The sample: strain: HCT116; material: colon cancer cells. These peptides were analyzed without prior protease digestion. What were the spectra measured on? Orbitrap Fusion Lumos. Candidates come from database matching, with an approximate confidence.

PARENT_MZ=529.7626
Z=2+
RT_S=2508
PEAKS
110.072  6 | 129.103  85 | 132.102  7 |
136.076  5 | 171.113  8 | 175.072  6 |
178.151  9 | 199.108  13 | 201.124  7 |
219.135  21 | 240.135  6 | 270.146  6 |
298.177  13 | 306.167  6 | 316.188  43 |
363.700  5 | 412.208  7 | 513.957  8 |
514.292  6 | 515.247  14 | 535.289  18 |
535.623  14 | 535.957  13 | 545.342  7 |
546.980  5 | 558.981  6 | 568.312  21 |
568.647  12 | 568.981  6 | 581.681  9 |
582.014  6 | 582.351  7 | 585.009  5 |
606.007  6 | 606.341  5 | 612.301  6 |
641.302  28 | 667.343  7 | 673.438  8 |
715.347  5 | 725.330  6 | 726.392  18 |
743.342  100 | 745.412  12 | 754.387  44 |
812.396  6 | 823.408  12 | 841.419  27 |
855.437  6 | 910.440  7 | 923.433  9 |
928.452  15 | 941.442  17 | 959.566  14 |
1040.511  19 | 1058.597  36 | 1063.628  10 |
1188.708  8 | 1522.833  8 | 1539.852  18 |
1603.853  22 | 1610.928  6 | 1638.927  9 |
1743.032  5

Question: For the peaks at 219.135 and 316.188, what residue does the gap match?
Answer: With a residue mass of 97.053, proline (P) matches the gap of 97.053.

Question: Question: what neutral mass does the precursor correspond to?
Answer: With 1.00728 as the proton mass, (m/z − 1.00728) × 2 = 1057.511 Da.

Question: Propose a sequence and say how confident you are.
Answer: {"KEQEPMPTV": "99%"}

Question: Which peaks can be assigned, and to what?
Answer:
mz,ion
743.34,b6
316.19,y3
219.14,y2
941.44,b8
515.25,b4
298.18,y3-H2O
923.43,b8-H2O
201.12,y2-H2O
612.30,b5
725.33,b6-H2O
240.14,b2-H2O
715.35,a6

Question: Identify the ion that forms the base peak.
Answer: The signal at m/z 743.342 corresponds to b6, namely the first 6 residues (KEQEPM), charge 1+.

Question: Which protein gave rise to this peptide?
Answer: Jupiter microtubule associated homolog 2 (JPT2, Q9H910), residues 152 to 160.